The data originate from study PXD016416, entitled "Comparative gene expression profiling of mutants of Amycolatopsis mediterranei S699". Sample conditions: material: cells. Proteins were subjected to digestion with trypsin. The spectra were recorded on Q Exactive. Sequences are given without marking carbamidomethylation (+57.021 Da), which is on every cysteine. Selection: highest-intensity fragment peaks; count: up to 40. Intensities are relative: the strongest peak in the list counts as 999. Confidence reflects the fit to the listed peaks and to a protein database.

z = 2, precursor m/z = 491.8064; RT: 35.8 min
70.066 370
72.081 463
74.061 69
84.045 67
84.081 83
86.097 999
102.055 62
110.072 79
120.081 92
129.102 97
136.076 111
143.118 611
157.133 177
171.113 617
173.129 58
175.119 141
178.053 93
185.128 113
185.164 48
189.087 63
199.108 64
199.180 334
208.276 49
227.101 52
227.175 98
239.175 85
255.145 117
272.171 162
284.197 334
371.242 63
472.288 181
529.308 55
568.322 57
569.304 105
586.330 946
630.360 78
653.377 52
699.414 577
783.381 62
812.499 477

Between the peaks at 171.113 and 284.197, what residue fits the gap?
Between the peaks lies a gap of 113.084, matching leucine or isoleucine (L/I), for which the residue mass is 113.084.

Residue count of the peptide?
It contains 9 residues.

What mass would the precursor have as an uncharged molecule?
Neutral mass = 2 × (m/z − 1.00728) = 981.598 Da.

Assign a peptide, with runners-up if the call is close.
AVLINTVPR (secure)

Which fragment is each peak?
- y(1), 175.12
- y(2), 272.17
- y(3), 371.24
- y(4), 472.29
- y(5), 586.33
- y(6), 699.41
- y(7), 812.50
- b(2), 171.11
- b(3), 284.20
- y(2)-NH3, 255.15
- y(5)-H2O, 568.32
- y(5)-NH3, 569.30
- a(2), 143.12
- int. LI-CO, 199.18
- int. LI, 227.18
- P immonium, 70.07
- V immonium, 72.08
- T immonium, 74.06
- L/I immonium, 86.10

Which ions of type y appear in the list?
y1, y2, y3, y4, y5, y6 and y7.

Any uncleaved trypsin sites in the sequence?
Missed cleavages: none.

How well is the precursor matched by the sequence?
+1.2 ppm, based on a calculated m/z of 491.8058.